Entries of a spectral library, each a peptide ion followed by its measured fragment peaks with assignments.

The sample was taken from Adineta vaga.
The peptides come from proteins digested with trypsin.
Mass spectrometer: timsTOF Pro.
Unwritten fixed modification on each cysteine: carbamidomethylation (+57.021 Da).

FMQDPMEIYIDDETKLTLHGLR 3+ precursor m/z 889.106
ion 203.1197: 8
ion 251.1210: 8 [a2]
ion 252.1224: 10
ion 279.1149: 20 [b2]
ion 373.2101: 9
ion 375.1380: 11
ion 407.1747: 21 [b3]
ion 408.1831: 9
ion 471.2230: 7
ion 472.2605: 7
ion 497.7258: 6
ion 509.2559: 7
ion 522.2029: 47 [b4]
ion 543.3096: 7
ion 575.2561: 8
ion 584.1973: 9
ion 586.2635: 12
ion 595.3713: 12 [y5]
ion 612.3019: 6
ion 636.2899: 7
ion 642.3273: 7
ion 665.9467: 8
ion 672.2931: 6
ion 672.6058: 9
ion 672.7911: 8
ion 682.2836: 7
ion 691.8635: 7
ion 696.4194: 8 [y6]
ion 699.3659: 8 [y12 2+]
ion 699.8714: 8 [y12 2+ M+1]
ion 709.3839: 10
ion 713.8204: 7
ion 715.6996: 14
ion 726.6954: 9
ion 730.3620: 6
ion 750.2997: 7 [b6]
ion 755.9149: 23 [y13 2+]
ion 767.3159: 7
ion 767.8522: 7
ion 779.3992: 7
ion 785.3963: 9
ion 790.4003: 29
ion 792.0549: 8
ion 796.7377: 13
ion 805.3743: 9
ion 816.8779: 6
ion 824.8894: 7
ion 828.7408: 16
ion 837.4483: 6 [y14 2+]
ion 837.9398: 8
ion 837.9548: 8 [y14 2+ M+1]
ion 838.4774: 7
ion 841.4162: 12
ion 848.4955: 7
ion 859.3675: 7
ion 876.9299: 7
ion 877.6961: 7
ion 879.3110: 8
ion 879.8696: 7
ion 880.4110: 6
ion 883.1046: 13 [precursor-H2O 3+]
ion 883.2716: 7
ion 883.9178: 22
ion 884.0896: 11
ion 884.4182: 30
ion 884.6635: 15
ion 890.8861: 8
ion 890.9809: 8
ion 892.5021: 7
ion 893.9958: 11 [y15 2+]
ion 896.4605: 8
ion 902.4050: 8
ion 931.1093: 10
ion 934.4731: 8
ion 937.4395: 7
ion 958.5056: 13 [y16 2+]
ion 974.5081: 8
ion 980.7850: 7
ion 985.2133: 6
ion 992.4222: 7 [b8]
ion 1002.5035: 8
ion 1006.3008: 7
ion 1021.5667: 7
ion 1024.0298: 16 [y17 2+]
ion 1040.4766: 12
ion 1046.0278: 7
ion 1072.5581: 100 [y18 2+]
ion 1073.0256: 14
ion 1073.1216: 7
ion 1090.8804: 7
ion 1092.8324: 13
ion 1098.8458: 27
ion 1130.0695: 34 [y19 2+]
ion 1185.5677: 7
ion 1185.5900: 22 [y20-NH3 2+]
ion 1187.0933: 13
ion 1194.1038: 13 [y20 2+]
ion 1194.6075: 33 [y20 2+ M+1]
ion 1195.0781: 8
ion 1259.6152: 8 [y21 2+]
Assignment confidence: 0.99

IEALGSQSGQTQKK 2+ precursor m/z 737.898
ion 134.8976: 13
ion 243.1348: 89 [b2]
ion 314.1732: 21 [b3]
ion 315.1698: 12
ion 327.2372: 13
ion 344.9420: 11
ion 345.1778: 10
ion 368.1565: 15
ion 382.1353: 11
ion 387.1869: 10
ion 399.2614: 19 [a4]
ion 407.2026: 13
ion 427.2568: 14 [b4]
ion 444.2470: 14
ion 457.2691: 9
ion 466.2034: 11
ion 467.1942: 18
ion 484.2720: 12 [b5]
ion 487.2520: 16 [y9-H2O 2+]
ion 493.7401: 12
ion 496.2646: 12 [y9 2+]
ion 497.2440: 25
ion 499.1997: 10
ion 499.2635: 18
ion 504.3098: 15 [y4]
ion 506.3128: 10
ion 517.2084: 11
ion 524.7681: 11 [y10 2+]
ion 527.3196: 13
ion 529.2894: 10
ion 564.2897: 16
ion 569.3110: 11
ion 571.3152: 35 [b6]
ion 572.7923: 14 [y11-NH3 2+]
ion 581.3163: 25 [y11 2+]
ion 598.3230: 37
ion 608.3187: 13 [y12-NH3 2+]
ion 616.8374: 96 [y12 2+]
ion 622.8237: 9
ion 628.3251: 10
ion 630.2997: 13
ion 632.8362: 17
ion 647.3827: 11
ion 649.3349: 12
ion 658.3022: 11
ion 667.3152: 15
ion 672.3466: 11 [y13-H2O 2+]
ion 676.3219: 21
ion 681.3559: 34 [y13 2+]
ion 681.8534: 37 [y13 2+ M+1]
ion 683.2622: 9
ion 686.8552: 18
ion 689.3987: 25 [y6]
ion 690.3907: 10
ion 696.8566: 10
ion 701.3841: 11
ion 707.7870: 13
ion 711.3676: 15
ion 713.8289: 12
ion 722.3597: 15
ion 728.8929: 40 [precursor-H2O 2+]
ion 729.8868: 25
ion 730.3629: 16
ion 740.3608: 85
ion 740.8772: 16
ion 765.3170: 15
ion 772.3619: 11
ion 773.3281: 12
ion 776.4243: 47 [y7]
ion 858.4605: 9
ion 885.4094: 9
ion 886.4722: 10 [y8-H2O]
ion 904.4902: 20 [y8]
ion 905.4901: 36
ion 940.4448: 9
ion 954.4592: 10 [b10-NH3]
ion 956.4336: 15
ion 976.5006: 11
ion 984.5310: 11
ion 986.5388: 11
ion 991.5160: 21 [y9]
ion 991.5660: 9
ion 992.5201: 38
ion 1033.8835: 10
ion 1044.5244: 10
ion 1048.5325: 77 [y10]
ion 1048.5687: 11
ion 1049.5411: 100 [y10 M+1]
ion 1050.5597: 10
ion 1050.9249: 9
ion 1055.4932: 11 [b11-NH3]
ion 1055.5189: 16
ion 1074.5154: 13
ion 1105.5691: 12
ion 1161.5981: 9
ion 1162.6044: 19
ion 1232.6664: 32 [y12]
ion 1234.6594: 15
ion 1255.6239: 17
ion 1361.6957: 10 [y13]
Assignment confidence: 0.99